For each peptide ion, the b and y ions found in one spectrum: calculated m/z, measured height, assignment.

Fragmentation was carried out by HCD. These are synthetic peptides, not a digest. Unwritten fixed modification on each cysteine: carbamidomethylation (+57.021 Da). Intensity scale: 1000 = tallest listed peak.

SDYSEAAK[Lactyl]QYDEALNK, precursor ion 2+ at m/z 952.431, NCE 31
147.1128 | 586 (y(1)),
203.0663 | 101 (b(2)),
261.1557 | 567 (y(2)),
366.1296 | 217 (b(3)),
374.2398 | 167 (y(3)),
445.2769 | 335 (y(4)),
453.1616 | 144 (b(4)),
574.3195 | 339 (y(5)),
582.2042 | 140 (b(5)),
653.2413 | 378 (b(6)),
689.3464 | 242 (y(6)),
724.2784 | 183 (b(7)),
851.4020 | 109 (y(14)(2+)),
852.4098 | 1000 (y(7)),
924.3945 | 169 (b(8)),
980.4683 | 554 (y(8)),
1052.4531 | 333 (b(9)),
1180.5845 | 431 (y(9)),
1251.6216 | 562 (y(10)),
1322.6587 | 828 (y(11)),
1451.7013 | 58 (y(12)),
1530.6230 | 49 (b(13)),
1538.7333 | 369 (y(13))

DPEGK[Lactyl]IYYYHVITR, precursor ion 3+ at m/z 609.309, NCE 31
175.1190 | 978 (y(1)),
213.0870 | 678 (b(2)),
276.1666 | 141 (y(2)),
313.1927 | 174 (y(5)(2+)),
342.1296 | 268 (b(3)),
389.2507 | 266 (y(3)),
394.7243 | 351 (y(6)(2+)),
399.1510 | 216 (b(4)),
476.2560 | 264 (y(7)(2+)),
488.3191 | 366 (y(4)),
557.7877 | 286 (y(8)(2+)),
599.2672 | 293 (b(5)),
601.2742 | 1000 (b(9)(2+)),
614.3297 | 436 (y(9)(2+)),
625.3780 | 308 (y(5)),
669.8037 | 37 (b(10)(2+)),
712.3512 | 175 (b(6)),
714.3877 | 271 (y(10)(2+)),
719.3379 | 108 (b(11)(2+)),
742.8984 | 122 (y(11)(2+)),
775.8799 | 25 (b(12)(2+)),
788.4413 | 452 (y(6)),
807.4197 | 421 (y(12)(2+)),
875.4146 | 163 (b(7)),
951.5047 | 363 (y(7)),
1114.5680 | 387 (y(8)),
1227.6521 | 140 (y(9))

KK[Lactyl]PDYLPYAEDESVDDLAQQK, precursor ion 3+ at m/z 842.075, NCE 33
147.1128 | 485 (y(1)),
275.1714 | 511 (y(2)),
329.2183 | 599 (b(2)),
403.2299 | 411 (y(3)),
457.7527 | 377 (b(7)(2+)),
474.2671 | 637 (y(4)),
587.3511 | 328 (y(5)),
702.3781 | 606 (y(6)),
704.3614 | 182 (b(5)),
817.4454 | 1000 (b(6)),
916.4734 | 452 (y(8)),
1003.5055 | 635 (y(9)),
1125.5261 | 677 (b(19)(2+)),
1148.5986 | 259 (b(9)),
1247.5750 | 480 (y(11)),
1376.6176 | 284 (y(12))

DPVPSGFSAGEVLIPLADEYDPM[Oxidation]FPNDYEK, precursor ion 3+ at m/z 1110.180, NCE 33
147.1128 | 113 (y(1)),
213.0870 | 125 (b(2)),
276.1554 | 68 (y(2)),
312.1554 | 160 (b(3)),
409.2082 | 22 (b(4)),
439.2187 | 152 (y(3)),
496.2402 | 19 (b(5)),
554.2457 | 96 (y(4)),
578.7526 | 87 (y(9)(2+)),
636.2661 | 15 (y(10)(2+)),
668.2886 | 57 (y(5)),
700.3301 | 97 (b(7)),
765.3414 | 1000 (y(6)),
787.3621 | 83 (b(8)),
858.3992 | 100 (b(9)),
912.4098 | 353 (y(7)),
915.4207 | 111 (b(10)),
1044.4633 | 518 (b(11)),
1059.4452 | 49 (y(8)),
1093.5035 | 315 (y(18)(2+)),
1143.5317 | 383 (b(12)),
1156.4979 | 592 (y(9)),
1256.6157 | 234 (b(13)),
1271.5249 | 75 (y(10)),
1369.6998 | 112 (b(14)),
1434.5883 | 37 (y(11)),
1678.6577 | 25 (y(13)),
1749.6948 | 16 (y(14)),
1959.8317 | 37 (y(16))

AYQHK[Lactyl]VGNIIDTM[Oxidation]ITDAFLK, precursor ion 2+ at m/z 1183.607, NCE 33
147.1128 | 440 (y(1)),
235.1077 | 340 (b(2)),
260.1969 | 348 (y(2)),
407.2653 | 317 (y(3)),
478.3024 | 461 (y(4)),
500.2252 | 566 (b(4)),
694.3770 | 431 (y(6)),
700.3413 | 1000 (b(5)),
799.4097 | 726 (b(6)),
970.4741 | 224 (b(8)),
1083.5582 | 429 (b(9))

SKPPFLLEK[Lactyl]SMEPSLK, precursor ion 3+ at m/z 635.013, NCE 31
147.1128 | 327 (y(1)),
216.1343 | 382 (b(2)),
260.1969 | 141 (y(2)),
335.6998 | 26 (b(6)(2+)),
347.2289 | 58 (y(3)),
352.6860 | 39 (y(6)(2+)),
410.2398 | 28 (b(4)),
444.2816 | 636 (y(4)),
456.7631 | 47 (b(8)(2+)),
496.2601 | 230 (y(8)(2+)),
557.3082 | 85 (b(5)),
560.7814 | 19 (y(9)(2+)),
573.3243 | 139 (y(5)),
617.3234 | 54 (y(10)(2+)),
670.3923 | 234 (b(6)),
704.3647 | 210 (y(6)),
730.3787 | 48 (b(12)(2+)),
747.3997 | 40 (y(12)(2+)),
791.3968 | 1000 (y(7)),
795.9260 | 26 (y(13)(2+)),
822.4211 | 4 (b(14)(2+)),
844.4524 | 344 (y(14)(2+)),
912.5189 | 97 (b(8)),
991.5129 | 340 (y(8)),
1112.6350 | 27 (b(9)),
1120.5554 | 195 (y(9)),
1199.6670 | 23 (b(10)),
1233.6395 | 17 (y(10)),
1330.7075 | 9 (b(11)),
1346.7236 | 32 (y(11))

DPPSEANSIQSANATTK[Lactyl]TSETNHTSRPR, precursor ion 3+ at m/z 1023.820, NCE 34
175.1190 | 356 (y(1)),
213.0870 | 523 (b(2)),
272.1717 | 114 (y(2)),
310.1397 | 123 (b(3)),
397.1718 | 117 (b(4)),
597.2515 | 114 (b(6)),
844.4215 | 116 (y(14)(2+)),
911.4105 | 119 (b(9)),
972.4801 | 148 (y(17)(2+)),
1015.9962 | 870 (y(18)(2+)),
1080.0254 | 631 (y(19)(2+)),
1136.5675 | 385 (y(20)(2+)),
1180.0835 | 506 (y(21)(2+)),
1237.1050 | 596 (y(22)(2+)),
1272.6235 | 779 (y(23)(2+)),
1337.1448 | 214 (y(24)(2+)),
1380.6608 | 264 (y(25)(2+)),
1429.1871 | 1000 (y(26)(2+))